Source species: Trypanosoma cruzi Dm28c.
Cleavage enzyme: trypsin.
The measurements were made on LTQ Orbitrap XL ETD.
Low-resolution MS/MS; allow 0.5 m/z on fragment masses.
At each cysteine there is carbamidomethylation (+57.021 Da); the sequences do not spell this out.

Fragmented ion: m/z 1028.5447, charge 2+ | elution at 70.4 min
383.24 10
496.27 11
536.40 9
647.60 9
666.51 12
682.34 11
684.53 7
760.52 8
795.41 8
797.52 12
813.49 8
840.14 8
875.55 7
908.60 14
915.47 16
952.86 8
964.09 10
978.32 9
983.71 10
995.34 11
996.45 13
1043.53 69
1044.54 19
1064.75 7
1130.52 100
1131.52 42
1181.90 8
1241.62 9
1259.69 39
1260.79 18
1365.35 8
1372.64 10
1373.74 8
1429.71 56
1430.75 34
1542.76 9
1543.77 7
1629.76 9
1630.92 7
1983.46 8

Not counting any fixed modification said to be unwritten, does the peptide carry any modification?
Nope.

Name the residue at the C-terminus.
Arginine [R].

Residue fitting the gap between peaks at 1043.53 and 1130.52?
Delta = 86.99; match: serine (S) (residue mass 87.03).

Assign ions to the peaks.
mz,ion
760.52,y(6)
875.55,y(7)
1043.53,y(9)
1130.52,y(10)
1259.69,y(11)
1372.64,y(12)
1429.71,y(13)
1542.76,y(14)
1629.76,y(15)
964.09,y(18)++
684.53,b(7)
797.52,b(8)
1241.62,y(11)-H2O
496.27,b(5)-H2O
666.51,b(7)-H2O
908.60,b(9)-H2O
1044.54,y(9) iso1
1131.52,y(10) iso1
1260.79,y(11) iso1
1373.74,y(12) iso1
1430.75,y(13) iso1
1543.77,y(14) iso1
1630.92,y(15) iso1

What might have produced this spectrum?
EALLSIGLESPADLTELER, probability 99%

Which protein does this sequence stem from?
Putative inositol 5-phosphatase 1 (C3747_284g18, A0A2V2VED7), residues 1613 to 1631; number of other genes with the same peptide: 4.

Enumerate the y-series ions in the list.
y6, y7, y9, y10, y11, y12, y13, y14, y15 and y18.